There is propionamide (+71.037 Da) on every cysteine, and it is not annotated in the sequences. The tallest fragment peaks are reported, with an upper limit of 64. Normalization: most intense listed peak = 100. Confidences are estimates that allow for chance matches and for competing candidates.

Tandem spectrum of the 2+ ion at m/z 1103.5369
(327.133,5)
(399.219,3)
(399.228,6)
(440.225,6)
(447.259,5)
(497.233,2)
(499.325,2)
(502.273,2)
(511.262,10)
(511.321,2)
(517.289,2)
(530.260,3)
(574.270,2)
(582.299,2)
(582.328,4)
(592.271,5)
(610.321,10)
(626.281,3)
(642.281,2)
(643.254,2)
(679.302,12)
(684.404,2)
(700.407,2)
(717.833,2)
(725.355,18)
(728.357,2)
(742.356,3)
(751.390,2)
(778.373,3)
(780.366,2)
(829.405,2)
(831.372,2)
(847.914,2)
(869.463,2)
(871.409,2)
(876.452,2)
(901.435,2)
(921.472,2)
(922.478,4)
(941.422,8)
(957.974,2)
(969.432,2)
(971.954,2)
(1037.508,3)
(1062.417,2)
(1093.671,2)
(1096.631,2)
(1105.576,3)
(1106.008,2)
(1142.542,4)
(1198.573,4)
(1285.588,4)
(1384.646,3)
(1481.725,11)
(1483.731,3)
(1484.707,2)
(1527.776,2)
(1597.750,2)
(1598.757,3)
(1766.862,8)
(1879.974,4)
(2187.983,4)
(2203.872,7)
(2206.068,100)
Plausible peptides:
* YYLAVDPVSGSLYVSDTNSR	99%
Elemental formula: C98H148N24O34
Monoisotopic mass: 2205.0590 Da
Mass error: +0.1 ppm
Cleavages seen: 12 of 19
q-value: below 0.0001
From protein: Teneurin-2 (TENM2, Q9NT68)
Location: 1289-1308
Protein's organism: Homo sapiens
Peak assignments: b2 (327.13), b3 (440.23), int. YLAV (447.26), b4 (511.26), a5 (582.33), y5 (592.27), b5 (610.32), y6 (679.30), b6 (725.36), y7 (778.37), b8 (921.47), y8 (941.42), y9-17 (1037.51), y11 (1198.57), y12 (1285.59), y13 (1384.65), y14 (1481.73), b14 (1527.78), y17 (1766.86), y18 (1879.97), precursor (2206.07)

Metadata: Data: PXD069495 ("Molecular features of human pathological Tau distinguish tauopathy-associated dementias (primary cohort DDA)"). The sample was obtained from Homo sapiens. The peptides result from digestion with trypsin. Instrument | timsTOF Pro.